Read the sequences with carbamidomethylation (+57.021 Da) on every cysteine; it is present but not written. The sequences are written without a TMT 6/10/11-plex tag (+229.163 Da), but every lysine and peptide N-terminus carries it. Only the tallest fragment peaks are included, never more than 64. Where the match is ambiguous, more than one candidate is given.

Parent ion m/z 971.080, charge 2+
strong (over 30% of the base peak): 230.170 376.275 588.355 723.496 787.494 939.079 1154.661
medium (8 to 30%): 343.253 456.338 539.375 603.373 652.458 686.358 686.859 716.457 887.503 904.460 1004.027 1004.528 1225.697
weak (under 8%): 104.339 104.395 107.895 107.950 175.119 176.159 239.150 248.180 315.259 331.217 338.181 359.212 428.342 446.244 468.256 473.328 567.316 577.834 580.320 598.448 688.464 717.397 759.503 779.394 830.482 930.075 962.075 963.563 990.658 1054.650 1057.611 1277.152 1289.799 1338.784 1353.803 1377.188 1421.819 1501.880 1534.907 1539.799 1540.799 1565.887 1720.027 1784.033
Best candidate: LLM[Oxidation]IAPGIGLEPDK
Chance of being right: 0.99
PTMs: oxidation on M3
Intensity explained: 75%
Cleavages seen: 11 of 13
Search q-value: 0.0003
Precursor neutral mass: 1940.145 Da
Order not shown by the fragments: G7-I8, P12-D13
Ion assignments: 376.275 (y(1)) | 588.355 (y(3)) | 717.397 (y(4)) | 830.482 (y(5)) | 887.503 (y(6)) | 1057.611 (y(8)) | 1154.661 (y(9)) | 577.834 (y(9)^2+) | 1225.697 (y(10)) | 1338.784 (y(11)) | 343.253 (b(1)) | 456.338 (b(2)) | 603.373 (b(3)) | 716.457 (b(4)) | 787.494 (b(5)) | 1054.650 (b(8)) | 1353.803 (b(11)) | 1565.887 (b(13)) | 1421.819 (y(12)-64) | 1534.907 (y(13)-64) | 539.375 (b(3)-64) | 652.458 (b(4)-64) | 723.496 (b(5)-64) | 990.658 (b(8)-64) | 1289.799 (b(11)-64) | 1501.880 (b(13)-64) | 315.259 (a(1)) | 428.342 (a(2)) | 688.464 (a(4)) | 759.503 (a(5)) | 939.079 (p-64^2+) | 962.075 (p-18^2+) | 567.316 (int. PGIGLE) | 230.170 (cleaved tag)

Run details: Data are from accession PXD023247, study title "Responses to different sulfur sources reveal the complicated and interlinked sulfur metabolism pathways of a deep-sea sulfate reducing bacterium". The sample was sourced from Oceanidesulfovibrio marinus. Conditions of this sample: run type: fraction series; strain: CS1; material: cells. Proteolysis was carried out with trypsin. Spectra were recorded on Q Exactive Plus using HCD fragmentation.